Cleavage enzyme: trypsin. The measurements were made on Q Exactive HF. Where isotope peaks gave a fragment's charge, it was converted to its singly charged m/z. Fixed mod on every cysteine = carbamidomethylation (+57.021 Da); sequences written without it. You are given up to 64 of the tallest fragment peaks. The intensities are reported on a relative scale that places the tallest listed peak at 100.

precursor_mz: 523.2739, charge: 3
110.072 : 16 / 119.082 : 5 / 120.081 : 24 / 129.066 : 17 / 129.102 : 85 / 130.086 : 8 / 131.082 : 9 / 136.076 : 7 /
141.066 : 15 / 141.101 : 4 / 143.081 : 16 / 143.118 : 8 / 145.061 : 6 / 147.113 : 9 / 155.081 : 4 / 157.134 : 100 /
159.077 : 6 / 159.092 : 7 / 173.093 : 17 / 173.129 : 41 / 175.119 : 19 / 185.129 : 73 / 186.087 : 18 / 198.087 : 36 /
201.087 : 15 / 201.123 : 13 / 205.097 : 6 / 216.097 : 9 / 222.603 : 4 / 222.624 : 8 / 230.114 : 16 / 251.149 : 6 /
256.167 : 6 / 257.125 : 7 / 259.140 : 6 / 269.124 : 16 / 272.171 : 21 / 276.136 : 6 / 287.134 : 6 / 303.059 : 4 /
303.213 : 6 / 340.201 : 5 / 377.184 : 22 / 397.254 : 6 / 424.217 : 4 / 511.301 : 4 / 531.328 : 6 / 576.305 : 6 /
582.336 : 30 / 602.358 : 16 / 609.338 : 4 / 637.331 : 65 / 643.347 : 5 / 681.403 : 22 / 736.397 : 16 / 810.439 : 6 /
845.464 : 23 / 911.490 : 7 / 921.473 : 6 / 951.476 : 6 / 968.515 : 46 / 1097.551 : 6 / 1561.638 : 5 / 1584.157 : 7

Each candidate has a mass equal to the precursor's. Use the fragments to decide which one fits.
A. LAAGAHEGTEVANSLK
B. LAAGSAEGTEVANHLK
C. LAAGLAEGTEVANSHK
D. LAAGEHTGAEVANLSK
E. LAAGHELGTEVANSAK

B
Matched ions (b and y): 3 for A, 11 for B, 3 for C, 3 for D and 3 for E.

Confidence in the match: very high, 99%
Assignments: y(1) at 147.113; y(3) at 397.254; y(4) at 511.301; y(5) at 582.336; y(6) at 681.403; y(7) at 810.439; y(8) at 911.490; y(9) at 968.515; y(10) at 1097.551; b(2) at 185.129; b(3) at 256.167; y(1)-H2O at 129.102; y(1)-NH3 at 130.086; y(9)-NH3 at 951.476; a(2) at 157.134; internal AGS-H2O at 198.087; internal AGS at 216.097; internal AAGS at 287.134; Imm-H at 110.072